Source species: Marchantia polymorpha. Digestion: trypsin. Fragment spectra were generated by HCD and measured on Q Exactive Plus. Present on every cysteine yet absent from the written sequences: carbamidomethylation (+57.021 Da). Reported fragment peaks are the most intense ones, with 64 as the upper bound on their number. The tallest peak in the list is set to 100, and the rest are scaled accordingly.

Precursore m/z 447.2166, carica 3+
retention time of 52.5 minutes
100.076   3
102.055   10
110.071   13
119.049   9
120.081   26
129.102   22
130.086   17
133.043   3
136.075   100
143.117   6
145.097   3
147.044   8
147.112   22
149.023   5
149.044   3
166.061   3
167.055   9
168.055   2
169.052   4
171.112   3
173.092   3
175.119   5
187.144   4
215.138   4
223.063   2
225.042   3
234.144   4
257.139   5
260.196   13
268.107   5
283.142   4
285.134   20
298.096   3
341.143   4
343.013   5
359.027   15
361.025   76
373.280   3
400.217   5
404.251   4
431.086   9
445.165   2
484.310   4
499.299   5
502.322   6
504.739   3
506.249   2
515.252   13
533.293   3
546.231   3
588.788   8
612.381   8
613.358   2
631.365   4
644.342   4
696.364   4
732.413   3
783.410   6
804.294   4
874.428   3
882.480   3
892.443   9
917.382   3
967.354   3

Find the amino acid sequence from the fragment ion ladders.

Taking the precursor at m/z 447.2166 with its charge of 3+, we get a neutral mass of 1338.628 Da.

y series, read from the C-terminus, beginning at water plus a proton (19.018):
y1 147.112: +128.094 = K
y2 260.196: +113.084 = L/I
y3 373.280: +113.084 = L/I
y4 502.322: +129.042 = E
y5 631.365: +129.043 = E
y6 732.413: +101.048 = T
y7 892.443: +160.030 = C(+57.02)
The gap from the last y ion to the whole peptide (MH+) is 447.19, which corresponds to a gap, left open

Sequence with mass gaps: [gap 447.19]CTEELLK. Mass does not tell L from I, so L stands for either.

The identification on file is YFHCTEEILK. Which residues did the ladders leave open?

The gap of 447.19 is YFH, calculated 447.191.
Calculated mass 1338.628 Da; observed 1338.628 Da.

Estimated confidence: 99%
Ion assignments: 147.112 is y(1)+, 260.196 is y(2)+, 373.280 is y(3)+, 187.144 is y(3)++, 502.322 is y(4)+, 631.365 is y(5)+, 732.413 is y(6)+, 892.443 is y(7)+, 515.252 is y(8)++, 588.788 is y(9)++, 967.354 is b(7)+, 129.102 is y(1)-H2O+, 130.086 is y(1)-NH3+, 484.310 is y(4)-H2O+, 613.358 is y(5)-H2O+, 874.428 is y(7)-H2O+, 506.249 is y(8)-H2O++, 283.142 is a(2)+, 257.139 is internal FH-CO, 285.134 is internal FH, 298.096 is internal HC, 445.165 is internal FHC, 102.055 is imm. E, 110.071 is imm. H, 120.081 is imm. F, 133.043 is imm. C(cam), 136.075 is imm. Y